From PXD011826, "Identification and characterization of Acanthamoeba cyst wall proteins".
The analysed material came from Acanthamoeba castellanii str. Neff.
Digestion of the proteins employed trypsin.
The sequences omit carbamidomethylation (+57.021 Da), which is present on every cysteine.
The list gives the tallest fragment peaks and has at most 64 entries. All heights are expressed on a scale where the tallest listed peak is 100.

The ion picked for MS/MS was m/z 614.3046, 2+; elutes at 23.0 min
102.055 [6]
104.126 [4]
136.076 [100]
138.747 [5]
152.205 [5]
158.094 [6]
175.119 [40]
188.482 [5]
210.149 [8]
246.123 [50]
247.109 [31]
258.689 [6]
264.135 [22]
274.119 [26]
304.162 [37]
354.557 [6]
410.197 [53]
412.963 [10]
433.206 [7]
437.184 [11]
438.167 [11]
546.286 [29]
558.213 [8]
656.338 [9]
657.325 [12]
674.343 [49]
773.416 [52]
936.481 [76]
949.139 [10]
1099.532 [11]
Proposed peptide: QYYVQLEER
How sure: high
PTMs: none
Elemental formula: C55H82N14O18
Calculated monoisotopic mass: 1226.5932 Da
Precursor mass error: +1.2 ppm
Intensity explained: 72%
Protein: RNA helicase (ACA1_349660, L8GJC9)
Species: Acanthamoeba castellanii
Order not shown by the fragments: none
Explained peaks: 102.055: Imm-E; 136.076: Imm-Y; 158.094: y1-NH3; 175.119: y1; 264.135: a2; 274.119: b2-H2O; 304.162: y2; 433.206: y3; 437.184: b3-H2O; 438.167: b3-NH3; 546.286: y4; 656.338: y5-H2O; 657.325: y5-NH3; 674.343: y5; 773.416: y6; 936.481: y7; 1099.532: y8